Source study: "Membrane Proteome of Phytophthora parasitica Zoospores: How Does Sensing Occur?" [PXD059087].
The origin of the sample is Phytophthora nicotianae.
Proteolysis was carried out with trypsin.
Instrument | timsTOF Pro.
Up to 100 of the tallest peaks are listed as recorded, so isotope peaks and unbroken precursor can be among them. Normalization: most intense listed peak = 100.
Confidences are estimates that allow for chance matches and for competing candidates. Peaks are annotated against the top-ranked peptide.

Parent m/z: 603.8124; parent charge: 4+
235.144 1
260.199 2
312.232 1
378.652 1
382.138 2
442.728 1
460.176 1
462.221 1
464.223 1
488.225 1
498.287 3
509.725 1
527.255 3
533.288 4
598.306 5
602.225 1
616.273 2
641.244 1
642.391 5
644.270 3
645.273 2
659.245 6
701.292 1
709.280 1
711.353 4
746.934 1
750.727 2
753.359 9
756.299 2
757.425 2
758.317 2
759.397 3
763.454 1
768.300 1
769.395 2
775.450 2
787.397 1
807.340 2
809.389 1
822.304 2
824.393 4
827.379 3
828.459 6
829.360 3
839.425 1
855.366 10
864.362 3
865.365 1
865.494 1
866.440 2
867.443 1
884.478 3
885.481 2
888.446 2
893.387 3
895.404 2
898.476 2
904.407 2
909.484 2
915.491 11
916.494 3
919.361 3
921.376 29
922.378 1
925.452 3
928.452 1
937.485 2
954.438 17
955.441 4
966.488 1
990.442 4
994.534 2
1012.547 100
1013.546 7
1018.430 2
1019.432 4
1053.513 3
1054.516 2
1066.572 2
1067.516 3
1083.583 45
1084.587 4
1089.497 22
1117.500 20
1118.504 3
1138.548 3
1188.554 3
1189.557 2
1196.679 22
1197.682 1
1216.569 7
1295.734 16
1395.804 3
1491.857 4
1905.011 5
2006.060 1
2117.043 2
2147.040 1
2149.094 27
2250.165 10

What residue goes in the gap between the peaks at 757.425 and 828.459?
Delta = 71.034; match: alanine (A) (residue mass 71.037).

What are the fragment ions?
260.199 → y2 +IK
642.391 → y5 +RPE
757.425 → y6 +D
828.459 → y7 +A
915.491 → y8 +S
1012.547 → y9 +P
1083.583 → y10 +A
1196.679 → y11 +L
1295.734 → y12 +V
1491.857 → y14 +PV
644.270 → b5
807.340 → b6 +Y
864.362 → b7 +G
921.376 → b8 +G
1018.430 → b9 +P
509.725 → b9++
1117.500 → b10 +V
1216.569 → b11 +V
898.476 → y8-NH3
994.534 → y9-H2O
1066.572 → y10-NH3
533.288 → y10-H2O++
235.144 → a2
616.273 → a5
893.387 → a8
990.442 → a9
312.232 → internal VVL
382.138 → internal DEH
645.273 → b5 iso1
865.365 → b7 iso1
916.494 → y8 iso1
922.378 → b8 iso1
1013.546 → y9 iso1
1084.587 → y10 iso1
1118.504 → b10 iso1
1197.682 → y11 iso1

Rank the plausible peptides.
YVDEHYGGPVVLAPSADRPEIK [secure]